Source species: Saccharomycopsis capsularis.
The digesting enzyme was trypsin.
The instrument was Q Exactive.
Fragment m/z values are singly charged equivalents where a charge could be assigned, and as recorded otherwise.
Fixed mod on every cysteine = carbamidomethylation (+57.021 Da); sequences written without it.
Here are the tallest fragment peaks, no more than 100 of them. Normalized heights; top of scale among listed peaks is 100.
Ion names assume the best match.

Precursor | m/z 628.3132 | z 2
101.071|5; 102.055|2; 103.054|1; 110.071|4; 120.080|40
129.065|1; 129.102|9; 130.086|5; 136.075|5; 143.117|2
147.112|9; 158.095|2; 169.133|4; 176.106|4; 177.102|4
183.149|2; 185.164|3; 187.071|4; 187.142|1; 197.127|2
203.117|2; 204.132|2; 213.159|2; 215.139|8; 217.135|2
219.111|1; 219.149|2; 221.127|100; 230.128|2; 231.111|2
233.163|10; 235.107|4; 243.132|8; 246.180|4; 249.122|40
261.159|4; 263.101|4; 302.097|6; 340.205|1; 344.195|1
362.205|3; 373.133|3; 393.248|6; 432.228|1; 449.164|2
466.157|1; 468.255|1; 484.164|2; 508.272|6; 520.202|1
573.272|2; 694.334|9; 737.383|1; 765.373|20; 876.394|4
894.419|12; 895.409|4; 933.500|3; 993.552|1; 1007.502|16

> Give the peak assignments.
221.13 (a_2); 120.08 (F immonium); 249.12 (b_2); 765.37 (y_7); 1007.50 (y_9); 894.42 (y_8); 233.16 (internal-FL-CO); 129.10 (y_1-H2O); 694.33 (y_6); 147.11 (y_1); 215.14 (internal-LE-CO); 243.13 (internal-LE); 508.27 (y_4); 302.10 (internal-GED); 393.25 (y_3); 101.07 (internal-AG-CO); 130.09 (y_1-NH3); 187.07 (internal-GE); 261.16 (internal-FL); 263.10 (internal-DF); 246.18 (y_2); 235.11 (internal-DF-CO); 362.21 (b_3); 373.13 (internal-AGED); 231.11 (b_2-H2O); 449.16 (internal-GEDF); 102.06 (E immonium); 129.07 (internal-AG); 344.20 (b_3-H2O)

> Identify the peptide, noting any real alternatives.
TFLEAGEDFVK
Posterior probability: 99%